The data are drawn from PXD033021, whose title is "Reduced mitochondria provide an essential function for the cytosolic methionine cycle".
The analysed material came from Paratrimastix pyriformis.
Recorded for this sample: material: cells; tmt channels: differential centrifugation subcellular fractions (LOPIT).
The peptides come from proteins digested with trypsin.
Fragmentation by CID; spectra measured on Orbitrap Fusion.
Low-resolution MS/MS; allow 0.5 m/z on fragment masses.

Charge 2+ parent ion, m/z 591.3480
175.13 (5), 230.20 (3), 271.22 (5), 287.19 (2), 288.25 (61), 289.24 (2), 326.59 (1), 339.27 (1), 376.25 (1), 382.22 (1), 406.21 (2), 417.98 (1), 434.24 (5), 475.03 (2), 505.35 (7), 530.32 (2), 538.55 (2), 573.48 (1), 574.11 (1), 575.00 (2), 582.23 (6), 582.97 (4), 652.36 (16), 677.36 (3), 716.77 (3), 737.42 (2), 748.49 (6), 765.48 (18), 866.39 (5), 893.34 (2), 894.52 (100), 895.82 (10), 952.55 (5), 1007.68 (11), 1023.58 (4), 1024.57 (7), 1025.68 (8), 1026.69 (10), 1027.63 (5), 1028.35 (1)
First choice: (tmt)-GFAFIELR
Confidence: very high, 99%
Mods: a TMT 6/10/11-plex tag on the N-terminus
Chemical formula: C54[13C]4H89N12[15N]O13
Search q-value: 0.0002
Organism: Paratrimastix pyriformis
Order not fixed by the main ion series: none
Fragment matches:
175.13 5 y1
230.20 3 ?
271.22 5 y2-NH3
287.19 2 b1
288.25 61 y2
289.24 2 ?
326.59 1 ?
339.27 1 ?
376.25 1 ?
382.22 1 ?
406.21 2 a2
417.98 1 ?
434.24 5 b2
475.03 2 ?
505.35 7 b3
530.32 2 y4
538.55 2 ?
573.48 1 ?
574.11 1 ?
575.00 2 ?
582.23 6 ?
582.97 4 ?
652.36 16 b4
677.36 3 y5
716.77 3 ?
737.42 2 a5
748.49 6 y6
765.48 18 b5
866.39 5 ?
893.34 2 ?
894.52 100 b6
895.82 10 ?
952.55 5 ?
1007.68 11 b7
1023.58 4 ?
1024.57 7 ?
1025.68 8 ?
1026.69 10 ?
1027.63 5 ?
1028.35 1 ?